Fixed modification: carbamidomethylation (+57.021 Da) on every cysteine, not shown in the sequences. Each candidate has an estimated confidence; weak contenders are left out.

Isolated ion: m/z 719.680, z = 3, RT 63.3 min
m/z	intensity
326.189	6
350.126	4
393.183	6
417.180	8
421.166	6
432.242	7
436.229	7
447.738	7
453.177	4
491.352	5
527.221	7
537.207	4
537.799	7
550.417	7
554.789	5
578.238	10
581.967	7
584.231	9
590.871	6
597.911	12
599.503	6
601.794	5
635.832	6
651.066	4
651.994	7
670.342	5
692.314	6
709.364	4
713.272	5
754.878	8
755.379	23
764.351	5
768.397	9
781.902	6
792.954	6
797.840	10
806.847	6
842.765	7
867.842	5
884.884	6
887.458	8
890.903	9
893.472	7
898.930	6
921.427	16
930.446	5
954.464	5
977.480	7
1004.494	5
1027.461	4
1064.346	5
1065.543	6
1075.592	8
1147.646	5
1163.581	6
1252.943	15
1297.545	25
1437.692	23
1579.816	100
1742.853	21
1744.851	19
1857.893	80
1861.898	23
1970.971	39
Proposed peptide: ADIDYAAYEAHTTYGVIGVK (prob. 90%)
Modifications: none
Calculated mass: 2156.0426 Da
Bonds covered: 6 of 19
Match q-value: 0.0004
Neutral mass: 2156.018 Da
Order not shown by the fragments: A1-D2, A7-A10, H11-K20
Fragment annotation: 421.166 = internal DYAA, 537.799 = y10^2, 578.238 = b5, 754.878 = y14^2, 781.902 = y15-NH3^2, 977.480 = y18-NH3^2, 1579.816 = y15, 1742.853 = y16, 1857.893 = y17, 1970.971 = y18

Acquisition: Protease used: trypsin. MS instrument: timsTOF Pro.